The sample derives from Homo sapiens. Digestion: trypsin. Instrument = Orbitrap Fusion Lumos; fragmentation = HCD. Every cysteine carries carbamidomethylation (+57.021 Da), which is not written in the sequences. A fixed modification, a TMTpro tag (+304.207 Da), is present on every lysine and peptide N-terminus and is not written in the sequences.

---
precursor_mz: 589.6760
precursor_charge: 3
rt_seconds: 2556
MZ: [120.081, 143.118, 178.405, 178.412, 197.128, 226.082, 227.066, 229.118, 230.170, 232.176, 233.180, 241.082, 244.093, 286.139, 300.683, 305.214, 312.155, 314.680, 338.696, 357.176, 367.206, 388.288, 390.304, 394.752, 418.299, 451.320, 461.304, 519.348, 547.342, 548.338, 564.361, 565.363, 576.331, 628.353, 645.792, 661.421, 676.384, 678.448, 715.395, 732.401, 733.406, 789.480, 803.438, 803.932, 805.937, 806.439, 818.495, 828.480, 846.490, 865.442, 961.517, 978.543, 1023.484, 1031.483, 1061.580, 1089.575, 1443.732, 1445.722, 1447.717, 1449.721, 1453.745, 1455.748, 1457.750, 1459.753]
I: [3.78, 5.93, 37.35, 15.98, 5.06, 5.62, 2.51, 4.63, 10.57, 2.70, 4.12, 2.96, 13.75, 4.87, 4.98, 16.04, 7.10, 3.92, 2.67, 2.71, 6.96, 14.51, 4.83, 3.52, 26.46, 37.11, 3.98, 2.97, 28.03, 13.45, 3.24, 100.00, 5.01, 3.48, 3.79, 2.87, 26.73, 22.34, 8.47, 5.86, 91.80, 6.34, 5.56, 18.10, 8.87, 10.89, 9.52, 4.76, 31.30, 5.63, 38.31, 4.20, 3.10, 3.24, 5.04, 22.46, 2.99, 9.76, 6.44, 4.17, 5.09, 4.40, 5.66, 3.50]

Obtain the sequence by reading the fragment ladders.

Given a precursor m/z of 589.6760 and a charge of 3+, the neutral mass equals 1766.006 Da.

y ladder as read from the C-terminus, with water plus a proton (19.018) as the base:
y1 451.320: +432.302 = K(+304.21)
y2 565.363: +114.043 = N
y3 678.448: +113.085 = L/I
Last y ion to MH+: 1088.57 = an open gap

b series, N-terminal end first, starting from the mass of a proton (1.007):
b1 418.299: +417.292 = L/I with the terminal +304.21
b2 547.342: +129.043 = E
b3 676.384: +129.042 = E
b4 733.406: +57.022 = G
b5 846.490: +113.084 = L/I
b6 961.517: +115.027 = D
b7 1089.575: +128.058 = Q
From the end of the b ladder to the whole peptide (MH+, less water): 659.43 = an open gap

The matched sequence, IEEGLDQINK, has a theoretical mass of 1766.007 Da. The masses do not tell L from I, so that choice is not read from the ladders.

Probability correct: 0.99
Fragment annotation: {"451.320": "y1 +K", "565.363": "y2 +N", "678.448": "y3 +I", "418.299": "b1 +I", "547.342": "b2 +E", "676.384": "b3 +E", "733.406": "b4 +G", "846.490": "b5 +L", "961.517": "b6 +D", "1089.575": "b7 +Q", "548.338": "y2-NH3", "661.421": "y3-NH3", "789.480": "y4-NH3", "715.395": "b4-H2O", "828.480": "b5-H2O", "390.304": "a1", "519.348": "a2", "818.495": "a5", "1061.580": "a7", "229.118": "LD internal", "244.093": "DQ internal", "286.139": "GLD internal", "357.176": "LDQ internal", "305.214": "tag ion"}